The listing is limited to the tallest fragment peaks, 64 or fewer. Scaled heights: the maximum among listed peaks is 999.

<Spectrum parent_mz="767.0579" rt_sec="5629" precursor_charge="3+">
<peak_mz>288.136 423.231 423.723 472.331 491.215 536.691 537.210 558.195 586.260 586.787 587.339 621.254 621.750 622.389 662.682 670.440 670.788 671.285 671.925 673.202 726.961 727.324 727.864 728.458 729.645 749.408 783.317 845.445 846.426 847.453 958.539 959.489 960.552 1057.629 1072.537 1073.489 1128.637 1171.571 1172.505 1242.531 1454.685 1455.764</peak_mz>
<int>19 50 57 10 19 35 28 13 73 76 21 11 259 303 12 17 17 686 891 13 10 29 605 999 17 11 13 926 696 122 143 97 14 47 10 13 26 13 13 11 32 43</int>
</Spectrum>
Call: (+304.21)-DYEAC(+57.02)EVAVLPPFTDLR - very likely
Mods: a TMTpro tag on the N-terminus and carbamidomethylation on C5 | Elemental formula: C97[13C]7H160N22[15N]2O32S | Calculated mass: 2298.1527 Da | Cleavages seen: 4 of 16 | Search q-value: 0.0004 | Source protein: Triosephosphate isomerase (tpiA, A0A291Q5X7) | Species: Streptomyces formicae
Explained peaks:
| m/z | ion |
|---|---|
| 845.445 | y7 |
| 423.231 | y7^2+ |
| 958.539 | y8 |
| 1057.629 | y9 |
| 1128.637 | y10 |
| 1171.571 | b7 |
| 1242.531 | b8 |
| 1454.685 | b10 |

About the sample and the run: Organism(s): Streptomyces formicae. Proteins were subjected to digestion with trypsin. Spectra were recorded on Orbitrap Eclipse using CID fragmentation.